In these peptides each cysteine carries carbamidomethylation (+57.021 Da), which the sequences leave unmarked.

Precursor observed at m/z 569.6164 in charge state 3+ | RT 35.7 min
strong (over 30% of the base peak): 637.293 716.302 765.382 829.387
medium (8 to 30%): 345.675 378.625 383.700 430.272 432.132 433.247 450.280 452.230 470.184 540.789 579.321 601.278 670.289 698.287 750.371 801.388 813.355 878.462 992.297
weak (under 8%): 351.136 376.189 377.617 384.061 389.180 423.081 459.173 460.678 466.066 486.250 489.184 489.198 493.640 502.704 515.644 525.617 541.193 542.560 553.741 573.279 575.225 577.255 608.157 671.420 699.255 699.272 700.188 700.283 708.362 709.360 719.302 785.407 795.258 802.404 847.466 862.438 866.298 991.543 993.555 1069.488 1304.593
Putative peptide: KEDDIDLLGEEFRK
ID confidence: 0.99
Theoretical neutral mass: 1705.8523 Da | Precursor mass error: -14.6 ppm | Cleavages seen: 7 of 13 | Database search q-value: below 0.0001 | Observed mass: 1705.827 Da | Stretches of unproven order: K1-I5, F12-K14
Peak labels: y5-18(2+) = 345.675, y3 = 450.280, b4-18 = 470.184, a5 = 573.279, y4 = 579.321, b5 = 601.278, b6-18 = 698.287, b6-17 = 699.272, y5 = 708.362, b6 = 716.302, y6 = 765.382, a7 = 801.388, b7 = 829.387, y7 = 878.462, y8 = 991.543

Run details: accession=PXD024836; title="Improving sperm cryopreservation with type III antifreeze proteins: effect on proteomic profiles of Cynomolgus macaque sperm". Recorded for this sample: organism: Macaca fascicularis; material: sperm. The sample was digested using trypsin. The experiment used timsTOF Pro as its mass spectrometer.